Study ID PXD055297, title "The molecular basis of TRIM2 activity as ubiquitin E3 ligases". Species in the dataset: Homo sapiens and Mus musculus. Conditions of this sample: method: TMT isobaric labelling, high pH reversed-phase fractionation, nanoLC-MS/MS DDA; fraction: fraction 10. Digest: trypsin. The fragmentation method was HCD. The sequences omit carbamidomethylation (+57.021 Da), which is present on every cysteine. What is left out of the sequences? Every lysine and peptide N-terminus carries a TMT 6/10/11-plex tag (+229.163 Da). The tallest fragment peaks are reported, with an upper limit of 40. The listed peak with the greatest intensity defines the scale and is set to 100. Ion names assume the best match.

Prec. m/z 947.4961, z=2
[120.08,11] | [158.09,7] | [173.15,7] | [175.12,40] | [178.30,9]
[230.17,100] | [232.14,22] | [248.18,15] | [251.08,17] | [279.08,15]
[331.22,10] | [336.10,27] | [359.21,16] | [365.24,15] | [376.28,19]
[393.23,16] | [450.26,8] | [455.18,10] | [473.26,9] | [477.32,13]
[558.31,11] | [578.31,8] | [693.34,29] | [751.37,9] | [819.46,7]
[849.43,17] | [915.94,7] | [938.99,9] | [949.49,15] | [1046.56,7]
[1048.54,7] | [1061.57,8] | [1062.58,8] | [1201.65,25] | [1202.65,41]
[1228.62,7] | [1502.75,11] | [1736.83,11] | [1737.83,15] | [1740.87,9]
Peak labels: y1 = 175.12; y11 = 1201.65; b1 = 393.23; b2 = 450.26; b3 = 578.31; b4 = 693.34; b6 = 849.43; b8 = 1061.57; y1-NH3 = 158.09; a1 = 365.24; precursor-NH3++ = 938.99; whole tag = 230.17; b8 isotope = 1062.58
Top candidate: YGQDGVVILQSSQDR - 0.99
Formula: C78[13C]4H133N22[15N]O28 | Matched intensity: 45% | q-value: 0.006 | Neutral mass: 1892.978 Da